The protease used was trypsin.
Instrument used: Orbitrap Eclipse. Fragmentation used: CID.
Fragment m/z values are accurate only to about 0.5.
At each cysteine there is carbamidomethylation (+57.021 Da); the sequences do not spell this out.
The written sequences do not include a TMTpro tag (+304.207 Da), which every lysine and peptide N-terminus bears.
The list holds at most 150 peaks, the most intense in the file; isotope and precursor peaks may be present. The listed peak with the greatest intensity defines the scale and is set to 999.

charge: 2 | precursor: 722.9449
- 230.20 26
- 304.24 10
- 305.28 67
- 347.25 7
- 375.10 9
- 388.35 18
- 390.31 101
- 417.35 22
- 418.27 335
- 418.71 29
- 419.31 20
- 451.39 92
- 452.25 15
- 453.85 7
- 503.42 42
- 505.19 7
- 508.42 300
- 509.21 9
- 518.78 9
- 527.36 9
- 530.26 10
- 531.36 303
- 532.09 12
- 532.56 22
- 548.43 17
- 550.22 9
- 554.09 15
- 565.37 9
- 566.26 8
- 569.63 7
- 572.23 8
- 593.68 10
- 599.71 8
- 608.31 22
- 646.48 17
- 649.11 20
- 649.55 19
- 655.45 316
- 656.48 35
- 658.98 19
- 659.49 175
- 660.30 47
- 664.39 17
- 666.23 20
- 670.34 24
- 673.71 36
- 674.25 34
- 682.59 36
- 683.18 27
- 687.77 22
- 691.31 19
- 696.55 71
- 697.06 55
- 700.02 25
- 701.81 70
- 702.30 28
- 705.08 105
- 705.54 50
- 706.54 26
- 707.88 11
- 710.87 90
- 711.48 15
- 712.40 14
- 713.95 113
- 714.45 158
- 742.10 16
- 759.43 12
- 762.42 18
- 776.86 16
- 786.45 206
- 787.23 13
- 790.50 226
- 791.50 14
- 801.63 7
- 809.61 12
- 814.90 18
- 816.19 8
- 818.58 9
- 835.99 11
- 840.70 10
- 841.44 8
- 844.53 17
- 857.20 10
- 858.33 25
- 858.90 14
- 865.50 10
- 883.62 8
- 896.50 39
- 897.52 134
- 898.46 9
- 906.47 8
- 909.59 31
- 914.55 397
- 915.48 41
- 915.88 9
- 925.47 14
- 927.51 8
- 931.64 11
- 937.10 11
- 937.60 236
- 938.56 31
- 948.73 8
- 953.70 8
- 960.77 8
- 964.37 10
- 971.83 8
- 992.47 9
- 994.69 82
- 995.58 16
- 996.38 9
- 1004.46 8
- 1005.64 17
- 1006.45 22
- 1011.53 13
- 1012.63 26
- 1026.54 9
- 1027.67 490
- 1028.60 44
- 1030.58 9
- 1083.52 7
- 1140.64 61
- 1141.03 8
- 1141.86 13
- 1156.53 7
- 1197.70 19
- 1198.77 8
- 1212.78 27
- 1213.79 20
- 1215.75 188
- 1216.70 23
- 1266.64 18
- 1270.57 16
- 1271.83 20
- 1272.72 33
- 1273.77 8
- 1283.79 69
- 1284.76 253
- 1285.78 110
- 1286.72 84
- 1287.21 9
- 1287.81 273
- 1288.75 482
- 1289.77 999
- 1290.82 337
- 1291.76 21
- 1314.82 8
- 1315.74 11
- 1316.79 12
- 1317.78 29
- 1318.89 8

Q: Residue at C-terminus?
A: That is lysine (K).

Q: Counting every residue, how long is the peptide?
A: 7 residues in total.

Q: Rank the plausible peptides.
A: LIQMFGK
ID confidence: 99%

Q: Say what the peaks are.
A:
- 451.39: y1
- 508.42: y2
- 655.45: y3
- 786.45: y4
- 914.55: y5
- 1027.67: y6
- 418.27: b1
- 531.36: b2
- 659.49: b3
- 790.50: b4
- 937.60: b5
- 994.69: b6
- 896.50: y5-H2O
- 897.52: y5-NH3
- 390.31: a1
- 503.42: a2
- 909.59: a5
- 713.95: precursor-H2O^2+
- 452.25: y1 M+1
- 656.48: y3 M+1
- 660.30: b3 M+1
- 791.50: b4 M+1
- 898.46: y5-NH3 M+1
- 915.48: y5 M+1
- 938.56: b5 M+1
- 995.58: b6 M+1
- 1028.60: y6 M+1

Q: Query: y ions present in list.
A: y1, y2, y3, y4, y5 and y6.

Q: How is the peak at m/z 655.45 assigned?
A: m/z 655.45: y3, the last 3 residues (FGK), charge 1+.

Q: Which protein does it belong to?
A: Pyruvate, phosphate dikinase (KY5_2558, A0A291Q7S1), residues 149 to 155; it is shared, with other genes numbering 1.